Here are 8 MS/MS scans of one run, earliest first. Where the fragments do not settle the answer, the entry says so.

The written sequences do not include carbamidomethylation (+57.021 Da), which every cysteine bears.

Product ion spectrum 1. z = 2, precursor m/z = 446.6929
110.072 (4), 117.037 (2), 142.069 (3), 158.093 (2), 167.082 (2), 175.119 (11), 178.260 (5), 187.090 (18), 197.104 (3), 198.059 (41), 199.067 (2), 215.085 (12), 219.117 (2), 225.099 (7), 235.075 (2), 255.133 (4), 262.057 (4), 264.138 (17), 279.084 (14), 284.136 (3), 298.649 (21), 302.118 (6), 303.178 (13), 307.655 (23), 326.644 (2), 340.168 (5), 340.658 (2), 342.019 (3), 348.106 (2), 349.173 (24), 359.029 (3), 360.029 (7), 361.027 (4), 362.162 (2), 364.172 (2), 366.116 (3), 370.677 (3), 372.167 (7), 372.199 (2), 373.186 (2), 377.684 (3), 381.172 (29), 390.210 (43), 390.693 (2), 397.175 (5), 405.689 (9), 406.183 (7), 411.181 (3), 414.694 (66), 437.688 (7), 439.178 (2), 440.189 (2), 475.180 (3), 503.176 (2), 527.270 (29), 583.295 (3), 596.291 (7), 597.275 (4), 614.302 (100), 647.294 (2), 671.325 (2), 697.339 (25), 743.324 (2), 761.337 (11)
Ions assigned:
175.119  y1
303.178  y3
390.210  y4
527.270  y5
264.138  y5++
614.302  y6
307.655  y6++
761.337  y7
381.172  y7++
279.084  b2
366.116  b3
503.176  b4
158.093  y1-NH3
372.199  y4-H2O
373.186  y4-NH3
255.133  y5-H2O++
596.291  y6-H2O
597.275  y6-NH3
298.649  y6-H2O++
697.339  y7-CH4SO
743.324  y7-H2O
349.173  y7-CH4SO++
372.167  y7-H2O++
215.085  b2-CH4SO
302.118  b3-CH4SO
348.106  b3-H2O
439.178  b4-CH4SO
475.180  a4
414.694  prec-CH4SO++
437.688  prec-H2O++
197.104  int SH-CO
225.099  int SH
235.075  int M[Oxidation]S
110.072  imm. H
Suggested sequence: MM[Oxidation]SHSGAR
Reliability: confident, 99%
Molecular formula: C33H57N13O12S2
Intensity explained: 77%
Cleavages seen: 6 of 7
Cleavage: one end was not made by the enzyme
Residues whose order the peaks leave open: G6-A7

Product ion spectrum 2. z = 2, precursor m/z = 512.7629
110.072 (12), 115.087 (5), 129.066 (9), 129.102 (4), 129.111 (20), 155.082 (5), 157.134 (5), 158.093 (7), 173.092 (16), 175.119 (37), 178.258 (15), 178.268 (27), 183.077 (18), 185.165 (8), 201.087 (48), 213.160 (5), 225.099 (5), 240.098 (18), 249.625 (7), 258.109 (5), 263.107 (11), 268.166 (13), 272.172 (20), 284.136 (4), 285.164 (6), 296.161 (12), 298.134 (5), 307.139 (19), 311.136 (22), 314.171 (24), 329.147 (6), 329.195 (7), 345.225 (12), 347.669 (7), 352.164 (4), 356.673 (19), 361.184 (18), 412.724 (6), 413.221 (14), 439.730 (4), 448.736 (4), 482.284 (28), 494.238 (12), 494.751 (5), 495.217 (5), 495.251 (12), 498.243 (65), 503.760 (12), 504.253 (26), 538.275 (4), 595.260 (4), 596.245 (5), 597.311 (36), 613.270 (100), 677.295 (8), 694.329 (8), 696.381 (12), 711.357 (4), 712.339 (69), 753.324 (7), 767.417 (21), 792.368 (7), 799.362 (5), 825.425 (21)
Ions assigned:
175.119  y1
272.172  y2
538.275  y4
285.164  b2
158.093  y1-NH3
110.072  imm. H
Suggested sequence: QRSNHEPR with an M+1 precursor
Reliability: unlikely, 35%
Competing matches: EAIVNHADR, unlikely, 20%; another sequence or form, possible, 45%
Another sequence also explains some of the peaks.

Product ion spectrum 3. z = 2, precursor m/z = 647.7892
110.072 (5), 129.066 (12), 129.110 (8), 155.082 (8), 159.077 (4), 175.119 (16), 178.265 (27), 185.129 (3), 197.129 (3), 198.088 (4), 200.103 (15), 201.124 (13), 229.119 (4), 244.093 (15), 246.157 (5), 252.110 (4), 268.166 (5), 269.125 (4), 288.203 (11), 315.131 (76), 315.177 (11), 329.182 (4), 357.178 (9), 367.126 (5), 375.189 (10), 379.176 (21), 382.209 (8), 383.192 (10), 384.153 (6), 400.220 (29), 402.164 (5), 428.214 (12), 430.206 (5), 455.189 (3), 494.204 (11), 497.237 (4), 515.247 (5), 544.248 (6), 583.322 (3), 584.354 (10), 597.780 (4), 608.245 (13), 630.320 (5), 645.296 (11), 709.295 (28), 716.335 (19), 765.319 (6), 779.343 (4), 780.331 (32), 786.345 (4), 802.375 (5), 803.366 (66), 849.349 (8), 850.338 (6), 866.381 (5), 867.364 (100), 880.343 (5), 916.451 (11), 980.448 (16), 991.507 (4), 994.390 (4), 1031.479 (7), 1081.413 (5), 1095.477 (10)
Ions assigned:
175.119  y1
379.176  y3
494.204  y4
608.245  y5
709.295  y6
780.331  y7
867.364  y8
980.448  y9
1095.477  y10
129.066  b2
200.103  b3
315.131  b4
428.214  b5
515.247  b6
315.177  y3-CH4SO
430.206  y4-CH4SO
544.248  y5-CH4SO
645.296  y6-CH4SO
716.335  y7-CH4SO
803.366  y8-CH4SO
849.349  y8-H2O
850.338  y8-NH3
916.451  y9-CH4SO
1031.479  y10-CH4SO
497.237  b6-H2O
400.220  a5
159.077  int SA
201.124  int IS
229.119  int DI
244.093  int GAD
357.178  int GADI
402.164  int ATNN[Deamidated]
Suggested sequence: AGADISATNN[Deamidated]GM[Oxidation]R
Reliability: confident, 99%
Molecular formula: C49H83N17O22S
Intensity explained: 75%
Cleavages seen: 10 of 12
Residues whose order the peaks leave open: A1-G2, G11-M12

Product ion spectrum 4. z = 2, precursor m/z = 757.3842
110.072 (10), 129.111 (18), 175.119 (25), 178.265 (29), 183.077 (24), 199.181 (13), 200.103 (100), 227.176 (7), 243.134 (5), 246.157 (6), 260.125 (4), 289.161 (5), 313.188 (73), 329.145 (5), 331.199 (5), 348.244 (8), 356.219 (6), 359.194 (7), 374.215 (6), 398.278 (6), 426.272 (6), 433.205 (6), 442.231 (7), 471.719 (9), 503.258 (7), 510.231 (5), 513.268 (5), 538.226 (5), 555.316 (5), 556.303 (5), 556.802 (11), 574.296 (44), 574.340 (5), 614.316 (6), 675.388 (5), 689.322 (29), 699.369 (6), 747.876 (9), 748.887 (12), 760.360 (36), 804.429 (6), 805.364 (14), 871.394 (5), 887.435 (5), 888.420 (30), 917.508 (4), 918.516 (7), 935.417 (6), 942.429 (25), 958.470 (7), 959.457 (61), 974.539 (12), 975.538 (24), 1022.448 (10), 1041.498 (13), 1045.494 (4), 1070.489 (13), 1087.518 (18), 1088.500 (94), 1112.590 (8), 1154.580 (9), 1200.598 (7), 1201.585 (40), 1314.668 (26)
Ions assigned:
175.119  y1
246.157  y2
374.215  y3
503.258  y4
574.296  y5
689.322  y6
760.360  y7
888.420  y8
959.457  y9
1088.500  y10
1201.585  y11
1314.668  y12
200.103  b2
313.188  b3
426.272  b4
555.316  b5
871.394  y8-NH3
942.429  y9-NH3
471.719  y9-NH3++
1070.489  y10-H2O
183.077  b2-NH3
398.278  a4
199.181  int LI-CO
227.176  int LI
243.134  int IE
329.145  int EAQ
356.219  int LIE
442.231  int IEAQ
Suggested sequence: AQLIEAQAN[Deamidated]AEQAR
Reliability: confident, 99%
Molecular formula: C62H104N20O24
Intensity explained: 69%
Cleavages seen: 12 of 13
Residues whose order the peaks leave open: A1-Q2

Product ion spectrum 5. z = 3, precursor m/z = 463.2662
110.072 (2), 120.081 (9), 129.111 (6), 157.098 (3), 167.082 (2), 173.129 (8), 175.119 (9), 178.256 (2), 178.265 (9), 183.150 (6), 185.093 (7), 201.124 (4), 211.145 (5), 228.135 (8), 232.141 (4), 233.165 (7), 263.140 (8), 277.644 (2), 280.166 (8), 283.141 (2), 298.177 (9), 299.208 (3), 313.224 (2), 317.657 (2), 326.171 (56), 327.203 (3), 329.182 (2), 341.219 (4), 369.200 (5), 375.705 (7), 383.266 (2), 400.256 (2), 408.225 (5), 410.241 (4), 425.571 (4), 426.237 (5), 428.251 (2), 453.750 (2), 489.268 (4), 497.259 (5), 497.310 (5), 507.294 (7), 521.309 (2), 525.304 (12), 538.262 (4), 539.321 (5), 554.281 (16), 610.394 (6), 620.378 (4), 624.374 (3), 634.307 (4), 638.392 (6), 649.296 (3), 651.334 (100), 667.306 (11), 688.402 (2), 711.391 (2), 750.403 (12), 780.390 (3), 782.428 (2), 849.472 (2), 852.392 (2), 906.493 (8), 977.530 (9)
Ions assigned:
175.119  y1
232.141  y2
369.200  y3
497.259  y4
554.281  y5
277.644  y5++
651.334  y6
326.171  y6++
750.403  y7
375.705  y7++
849.472  y8
906.493  y9
453.750  y9++
977.530  y10
489.268  y10++
425.571  y13+++
211.145  b2
298.177  b3
539.321  b6
638.392  b7
634.307  y6-NH3
317.657  y6-NH3++
280.166  b3-H2O
521.309  b6-H2O
620.378  b7-H2O
183.150  a2
610.394  a7
157.098  int GV
167.082  int PS-H2O
173.129  int SI-CO
185.093  int PS
201.124  int SI
228.135  int AGV
283.141  int PGQ
327.203  int AGVV
329.182  int SIAG
341.219  int IAGV
426.237  int PSIAG
525.304  int PSIAGV
110.072  imm. H
Suggested sequence: LPSIAGVVPGQHGR
Reliability: confident, 99%
Molecular formula: C61H102N20O17
Intensity explained: 78%
Cleavages seen: 13 of 13
Residues whose order the peaks leave open: none

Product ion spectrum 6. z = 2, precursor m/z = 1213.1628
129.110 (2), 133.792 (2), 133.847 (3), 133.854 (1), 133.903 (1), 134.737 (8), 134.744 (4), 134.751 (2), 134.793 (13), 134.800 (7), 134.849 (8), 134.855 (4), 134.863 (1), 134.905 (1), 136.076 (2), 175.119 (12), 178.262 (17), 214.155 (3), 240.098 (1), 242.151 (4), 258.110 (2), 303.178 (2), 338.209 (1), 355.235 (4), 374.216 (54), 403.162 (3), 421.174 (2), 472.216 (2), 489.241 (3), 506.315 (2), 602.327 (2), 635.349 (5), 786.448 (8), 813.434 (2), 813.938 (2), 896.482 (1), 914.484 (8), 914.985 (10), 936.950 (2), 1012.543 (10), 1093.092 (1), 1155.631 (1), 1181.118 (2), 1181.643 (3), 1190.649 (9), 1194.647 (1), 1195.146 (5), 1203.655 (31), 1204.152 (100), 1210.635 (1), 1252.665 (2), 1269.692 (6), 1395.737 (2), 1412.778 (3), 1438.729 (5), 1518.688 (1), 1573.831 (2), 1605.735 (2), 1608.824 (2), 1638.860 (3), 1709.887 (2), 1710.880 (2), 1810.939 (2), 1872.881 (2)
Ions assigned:
175.119  y1
303.178  y2
374.216  y3
489.241  y4
602.327  y5
786.448  y7
1012.543  y9
1269.692  y11
635.349  y11++
813.434  y15++
914.484  y17++
242.151  b2
355.235  b3
1155.631  b11
1412.778  b13
1638.860  b15
472.216  y4-NH3
1252.665  y11-NH3
1438.729  y13-NH3
1608.824  y15-NH3
1810.939  y17-NH3
338.209  b3-NH3
214.155  a2
1203.655  prec-H2O++
1204.152  prec-NH3++
813.938  y15++ isotope
914.985  y17++ isotope
Suggested sequence: QILLETTGLGETRPEAIIDAQR with an M+1 precursor
Reliability: confident, 99%
Molecular formula: C104H178N30O36
Intensity explained: 70%
Cleavages seen: 12 of 21
Residues whose order the peaks leave open: Q1-I2, L4-E5, G8-E11, T12-R13, P14-E15, A16-I17

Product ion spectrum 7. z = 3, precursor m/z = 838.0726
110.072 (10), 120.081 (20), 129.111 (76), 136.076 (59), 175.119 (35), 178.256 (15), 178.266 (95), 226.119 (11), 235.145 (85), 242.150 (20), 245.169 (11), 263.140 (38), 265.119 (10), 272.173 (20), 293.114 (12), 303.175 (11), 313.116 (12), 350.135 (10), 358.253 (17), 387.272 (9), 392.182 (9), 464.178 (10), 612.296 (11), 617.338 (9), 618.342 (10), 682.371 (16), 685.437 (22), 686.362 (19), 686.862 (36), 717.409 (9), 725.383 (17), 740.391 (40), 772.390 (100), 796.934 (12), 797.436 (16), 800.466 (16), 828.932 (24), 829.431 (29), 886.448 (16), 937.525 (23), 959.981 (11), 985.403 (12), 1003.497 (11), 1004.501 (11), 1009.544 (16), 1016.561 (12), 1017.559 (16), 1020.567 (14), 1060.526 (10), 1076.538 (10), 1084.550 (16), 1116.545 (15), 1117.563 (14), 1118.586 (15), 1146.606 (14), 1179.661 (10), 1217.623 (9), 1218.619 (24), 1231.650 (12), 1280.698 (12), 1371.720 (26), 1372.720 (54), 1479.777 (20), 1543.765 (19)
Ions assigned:
175.119  y1
387.272  y3
685.437  y7
800.466  y8
937.525  y9
1084.550  y10
1543.765  y14
772.390  y14++
828.932  y15++
886.448  y16++
959.981  y17++
1003.497  y18++
1060.526  y19++
263.140  b2
392.182  b3
1020.567  y10-CH4SO
1479.777  y14-CH4SO
740.391  y14-CH4SO++
796.934  y15-CH4SO++
235.145  a2
242.150  int AAV
350.135  int SFD
464.178  int NSFD
110.072  imm. H
120.081  imm. F
136.076  imm. Y
797.436  y15-CH4SO++ isotope
829.431  y15++ isotope
Suggested sequence: VYENSFDLPNTFM[Oxidation]HDGAAVLVR with an M+1 precursor
Reliability: confident, 99%
Molecular formula: C112H167N29O35S
Intensity explained: 50%
Cleavages seen: 13 of 21
Residues whose order the peaks leave open: V1-Y2, P9-F12, G16-V19, L20-V21

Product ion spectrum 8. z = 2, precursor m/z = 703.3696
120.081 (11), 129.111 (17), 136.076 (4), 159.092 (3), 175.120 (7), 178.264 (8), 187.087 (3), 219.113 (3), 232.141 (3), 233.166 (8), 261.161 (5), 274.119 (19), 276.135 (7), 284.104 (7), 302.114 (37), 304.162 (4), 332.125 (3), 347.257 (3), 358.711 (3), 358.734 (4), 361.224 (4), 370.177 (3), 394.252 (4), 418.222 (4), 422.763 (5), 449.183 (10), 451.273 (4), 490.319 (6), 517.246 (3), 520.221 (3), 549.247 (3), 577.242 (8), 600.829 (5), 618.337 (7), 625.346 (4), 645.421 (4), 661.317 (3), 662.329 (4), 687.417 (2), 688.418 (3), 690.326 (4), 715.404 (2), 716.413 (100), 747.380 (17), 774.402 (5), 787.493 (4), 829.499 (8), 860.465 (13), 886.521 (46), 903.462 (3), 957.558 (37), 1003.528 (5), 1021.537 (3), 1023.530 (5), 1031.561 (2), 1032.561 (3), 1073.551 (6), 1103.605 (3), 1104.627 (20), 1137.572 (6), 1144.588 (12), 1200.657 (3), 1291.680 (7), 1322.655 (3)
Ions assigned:
175.120  y1
304.162  y2
661.317  y5
774.402  y6
1073.551  y9
1144.588  y10
261.161  b2
233.166  a2
120.081  imm. F
Suggested sequence: FLAGEILEIDER with an M+1 precursor
Reliability: possible, 55%
Competing matches: another sequence or form, possible, 45%

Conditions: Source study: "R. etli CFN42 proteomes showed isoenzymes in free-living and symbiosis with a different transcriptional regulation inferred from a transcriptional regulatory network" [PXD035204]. Organism of origin: Rhizobium etli CFN 42. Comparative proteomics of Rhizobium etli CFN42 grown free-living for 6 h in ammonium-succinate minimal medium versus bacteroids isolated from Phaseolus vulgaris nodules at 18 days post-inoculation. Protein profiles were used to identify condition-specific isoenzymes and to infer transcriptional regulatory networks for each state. Sample details: strain: CFN42; material: free-living cells; setting: free-living culture; time: 6 h growth; medium: minimal medium with ammonium chloride and succinate. The enzyme used for digestion was trypsin. MS/MS on LTQ, fragmentation by HCD.